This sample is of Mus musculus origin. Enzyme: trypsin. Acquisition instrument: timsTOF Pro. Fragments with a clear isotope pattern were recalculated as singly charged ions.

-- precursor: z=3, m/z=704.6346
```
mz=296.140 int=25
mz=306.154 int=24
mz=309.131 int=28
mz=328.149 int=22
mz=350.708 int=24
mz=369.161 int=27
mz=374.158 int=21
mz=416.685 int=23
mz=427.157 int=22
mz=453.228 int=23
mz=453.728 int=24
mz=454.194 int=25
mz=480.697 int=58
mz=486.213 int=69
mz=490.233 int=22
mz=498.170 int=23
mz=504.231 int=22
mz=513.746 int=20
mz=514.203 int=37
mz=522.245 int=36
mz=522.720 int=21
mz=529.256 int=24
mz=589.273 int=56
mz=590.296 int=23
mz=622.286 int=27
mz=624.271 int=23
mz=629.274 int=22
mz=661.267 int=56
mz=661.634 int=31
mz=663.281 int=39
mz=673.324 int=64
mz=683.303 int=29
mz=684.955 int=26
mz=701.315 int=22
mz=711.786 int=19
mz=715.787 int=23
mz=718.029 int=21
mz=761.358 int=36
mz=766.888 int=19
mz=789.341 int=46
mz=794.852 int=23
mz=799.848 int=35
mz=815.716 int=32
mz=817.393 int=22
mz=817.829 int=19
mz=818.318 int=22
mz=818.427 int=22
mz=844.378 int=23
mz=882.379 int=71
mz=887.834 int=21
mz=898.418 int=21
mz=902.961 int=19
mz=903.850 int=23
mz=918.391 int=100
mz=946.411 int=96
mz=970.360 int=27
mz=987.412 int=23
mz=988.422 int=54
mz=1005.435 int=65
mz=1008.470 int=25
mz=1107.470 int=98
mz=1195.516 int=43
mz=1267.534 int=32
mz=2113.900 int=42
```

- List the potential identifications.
  DNFHFWASPEGSM(+15.99)HFMR (near certain)

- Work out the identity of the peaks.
  918.391 b7 | 1107.470 y9 | 486.213 a4 | 1005.435 b8 | 673.324 y5-CH4SO | 661.267 b5 | 514.203 b4 | 799.848 y13(2+) | 683.303 prec-CH4SO(3+) | 369.161 y5(2+) | 306.154 y2 | 453.228 y3 | 590.296 y4 | 624.271 y11-H2O(2+) | 987.412 b8-H2O

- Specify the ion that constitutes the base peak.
  Assignment for m/z 918.391: b7, i.e. the first 7 residues (DNFHFWA), charge 1+.